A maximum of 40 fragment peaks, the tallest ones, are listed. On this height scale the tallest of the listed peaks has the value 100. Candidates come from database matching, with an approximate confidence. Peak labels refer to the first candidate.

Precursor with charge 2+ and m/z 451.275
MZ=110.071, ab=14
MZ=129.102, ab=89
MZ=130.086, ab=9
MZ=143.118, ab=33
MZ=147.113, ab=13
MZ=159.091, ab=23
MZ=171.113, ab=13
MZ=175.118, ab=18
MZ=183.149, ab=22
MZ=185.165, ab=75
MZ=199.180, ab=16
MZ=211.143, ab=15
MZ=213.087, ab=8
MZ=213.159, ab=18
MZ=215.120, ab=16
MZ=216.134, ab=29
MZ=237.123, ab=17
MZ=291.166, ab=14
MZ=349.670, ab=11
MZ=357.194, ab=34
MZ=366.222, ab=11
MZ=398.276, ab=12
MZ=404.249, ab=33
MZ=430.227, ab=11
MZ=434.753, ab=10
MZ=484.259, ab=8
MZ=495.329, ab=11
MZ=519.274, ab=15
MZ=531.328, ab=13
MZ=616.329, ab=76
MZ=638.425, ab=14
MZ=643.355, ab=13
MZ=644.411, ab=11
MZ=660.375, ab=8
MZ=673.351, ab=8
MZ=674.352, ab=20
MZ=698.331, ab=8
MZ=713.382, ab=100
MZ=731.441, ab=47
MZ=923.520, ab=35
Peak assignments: 147.113 = y1 +K, 531.328 = y4 +DRL, 644.411 = y5 +L, 731.441 = y6 +S, 366.222 = y6^2+, 171.113 = b2 +GL, 129.102 = y1-H2O, 130.086 = y1-NH3, 143.118 = a2
Peptide candidates: {"GLSLDRLK": "high, 90%"}
PTMs: none
Matched intensity: 25%
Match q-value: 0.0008
Protein match: Transcriptional regulator, LysR family (Amuc_0910, B2UQK7)
Taxon: Akkermansia muciniphila
Measured neutral mass: 900.535 Da
Likely also present: LVSKPLPPDLGSK [z=3] - 213.159 = b2, 291.166 = y3, 404.249 = y4, 519.274 = y5, 616.329 = y6, 638.425 = b6, 713.382 = y7, 923.520 = y9

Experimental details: The material is from Akkermansia muciniphila ATCC BAA-835. Conditions of this sample: strain: MucT (ATCC BAA-835); material: cells; medium: basal medium; treatment: vehicle control; time: 21 h. The enzyme used for digestion was trypsin. How were the spectra acquired? On Orbitrap Exploris 480, using HCD.